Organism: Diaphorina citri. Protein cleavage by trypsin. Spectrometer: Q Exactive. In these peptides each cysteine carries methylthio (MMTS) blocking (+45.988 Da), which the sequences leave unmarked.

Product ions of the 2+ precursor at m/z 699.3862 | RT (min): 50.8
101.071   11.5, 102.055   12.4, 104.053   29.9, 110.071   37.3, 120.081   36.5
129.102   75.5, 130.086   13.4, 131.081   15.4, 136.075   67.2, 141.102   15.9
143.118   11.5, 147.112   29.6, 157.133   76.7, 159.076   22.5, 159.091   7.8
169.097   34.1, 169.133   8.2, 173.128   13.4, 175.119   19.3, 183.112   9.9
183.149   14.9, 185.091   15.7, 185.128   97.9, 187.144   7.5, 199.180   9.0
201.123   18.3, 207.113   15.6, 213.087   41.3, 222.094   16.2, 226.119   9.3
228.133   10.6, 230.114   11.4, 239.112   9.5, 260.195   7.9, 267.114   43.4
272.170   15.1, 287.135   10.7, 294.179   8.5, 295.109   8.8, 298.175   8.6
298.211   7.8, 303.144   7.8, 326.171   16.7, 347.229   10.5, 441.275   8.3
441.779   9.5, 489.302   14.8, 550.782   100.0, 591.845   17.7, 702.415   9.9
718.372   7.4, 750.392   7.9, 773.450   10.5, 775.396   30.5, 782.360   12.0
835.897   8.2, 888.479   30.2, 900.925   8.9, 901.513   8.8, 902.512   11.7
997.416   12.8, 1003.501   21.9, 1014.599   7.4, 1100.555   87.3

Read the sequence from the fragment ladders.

The precursor is at m/z 699.3862, its charge is 2+, and its neutral mass is 1396.758 Da.

Starting from water plus a proton (19.018), the y series reads from the C-terminus:
y1 147.112: +128.094 = K
y2 260.195: +113.083 = L/I
y3 347.229: +87.034 = S
y5 489.302: +142.073 = a mass that would fit A + A
y7 718.372: +229.070 = a gap consistent with D + N
y8 775.396: +57.024 = G
y9 888.479: +113.083 = L/I
y10 1003.501: +115.022 = D
y11 1100.555: +97.054 = P
Final y -> MH+: 297.21 = a gap that this step does not resolve

For the b series, read from the N-terminus and start from a proton (1.007):
b2 185.128: +184.121 = a gap consistent with A + L/I
b3 298.211: +113.083 = L/I

Partial sequence: {184.121}LPDLG{229.070}{142.073}SLK. Mass does not tell L from I, so L stands for either.

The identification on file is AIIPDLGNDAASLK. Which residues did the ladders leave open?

AI weighs 184.121, for the gap of 184.121.
ND weighs 229.070, for the gap of 229.070.
AA weighs 142.074, for the gap of 142.073.
Total: 1396.756 Da calculated, 1396.758 Da from the precursor.

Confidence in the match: very strong
Annotated peaks:
550.782	y11(2+)
185.128	b2
1100.555	y11
157.133	a2
129.102	y1-H2O
775.396	y8
888.479	y9
147.112	y1
1003.501	y10
326.171	internal IPD
489.302	y5
130.086	y1-NH3
230.114	internal AAS
347.229	y3
260.195	y2
298.211	b3
718.372	y7